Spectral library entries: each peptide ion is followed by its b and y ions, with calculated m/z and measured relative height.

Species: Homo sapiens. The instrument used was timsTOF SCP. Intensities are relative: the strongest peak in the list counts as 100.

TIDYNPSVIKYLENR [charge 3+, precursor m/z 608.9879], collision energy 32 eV
330.166 ... 77 [b3]
493.229 ... 9 [b4]
531.289 ... 65 [y4]
566.306 ... 59 [b10++]
607.272 ... 48 [b5]
609.846 ... 55 [y10++]
694.352 ... 92 [y5]
805.912 ... 70 [y13++]
822.447 ... 44 [y6]
935.531 ... 100 [y7]
1121.631 ... 24 [y9]

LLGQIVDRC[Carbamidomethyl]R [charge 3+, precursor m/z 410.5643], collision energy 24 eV
246.129 ... 52 [y3++]
335.150 ... 44 [y2]
409.719 ... 73 [y6++]
473.748 ... 52 [y7++]
491.251 ... 63 [y3]
502.259 ... 100 [y8++]
528.287 ... 45 [b9++]
558.801 ... 65 [y9++]
705.346 ... 5 [y5]

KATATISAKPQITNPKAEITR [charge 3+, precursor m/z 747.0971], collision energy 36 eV
337.198 ... 89 [b7++]
372.224 ... 57 [b4]
473.272 ... 23 [b5]
515.288 ... 9 [y9++]
518.293 ... 46 [y4]
549.319 ... 90 [b11++]
586.356 ... 58 [b6]
589.330 ... 57 [y5]
605.861 ... 86 [b12++]
656.385 ... 48 [b13++]
684.386 ... 41 [y12++]
744.425 ... 21 [b8]
748.433 ... 61 [y13++]
783.952 ... 100 [y14++]
814.478 ... 83 [y7]
827.468 ... 64 [y15++]
884.010 ... 45 [y16++]
928.521 ... 9 [y8]
970.052 ... 57 [y18++]
1029.569 ... 46 [y9]
1056.095 ... 23 [y20++]

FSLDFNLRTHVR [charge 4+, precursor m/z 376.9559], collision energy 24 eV
235.108 ... 58 [b2]
274.187 ... 22 [y2]
411.246 ... 61 [y3]
448.265 ... 80 [y7++]
463.219 ... 100 [b4]
521.799 ... 66 [y8++]
579.312 ... 55 [y9++]
635.854 ... 21 [y10++]